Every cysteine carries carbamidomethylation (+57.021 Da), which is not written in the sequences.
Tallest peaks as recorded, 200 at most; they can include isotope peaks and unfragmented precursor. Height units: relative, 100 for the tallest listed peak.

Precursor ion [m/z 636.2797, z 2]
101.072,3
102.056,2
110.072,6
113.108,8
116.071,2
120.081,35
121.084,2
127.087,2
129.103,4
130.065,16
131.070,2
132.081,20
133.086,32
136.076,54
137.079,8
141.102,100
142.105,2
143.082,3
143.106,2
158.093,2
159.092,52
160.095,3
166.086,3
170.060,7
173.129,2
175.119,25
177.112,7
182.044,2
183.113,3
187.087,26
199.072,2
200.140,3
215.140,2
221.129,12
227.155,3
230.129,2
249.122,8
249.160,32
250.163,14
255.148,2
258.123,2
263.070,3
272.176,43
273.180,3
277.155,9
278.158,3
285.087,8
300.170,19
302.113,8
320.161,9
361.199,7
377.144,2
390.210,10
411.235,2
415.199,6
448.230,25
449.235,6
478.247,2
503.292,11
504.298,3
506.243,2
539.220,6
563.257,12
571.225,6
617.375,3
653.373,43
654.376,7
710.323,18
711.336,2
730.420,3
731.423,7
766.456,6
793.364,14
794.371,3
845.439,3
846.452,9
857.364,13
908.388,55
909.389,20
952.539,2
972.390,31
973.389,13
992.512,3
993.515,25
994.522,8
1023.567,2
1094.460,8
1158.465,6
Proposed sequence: LWDM(ox)FDSWR
Match confidence: confident
Runners-up: n/a
Modifications: oxidation on M4
Molecular formula: C59H78N14O16S
Monoisotopic mass: 1270.5441 Da
Error: +0.6 ppm
Cleavages seen: 8 of 8
From protein: Periodic tryptophan protein 2 homolog (PWP2, Q15269)
Residues: 527-535
Order not fixed by the main ion series: none
Labelled peaks: 908.388 -> y7-64, 159.092 -> imm. W, 272.176 -> a2, 120.081 -> imm. F, 972.390 -> y7, 448.230 -> y3, 175.119 -> y1, 909.389 -> y7-64 iso1, 300.170 -> b2, 710.323 -> y5, 793.364 -> y6-64, 973.389 -> y7 iso1, 857.364 -> y6, 563.257 -> y4, 361.199 -> y2, 449.235 -> y3 iso1, 415.199 -> b3, 571.225 -> y8-17(2+), 1158.465 -> y8, 273.180 -> a2 iso1, 794.371 -> y6-64 iso1, 160.095 -> imm. W iso1, 158.093 -> y1-17, 121.084 -> imm. F iso1

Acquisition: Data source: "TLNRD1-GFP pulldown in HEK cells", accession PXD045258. Sample organism: Homo sapiens. The peptides come from proteins digested with trypsin. MS/MS on Orbitrap Fusion Lumos, fragmentation by HCD.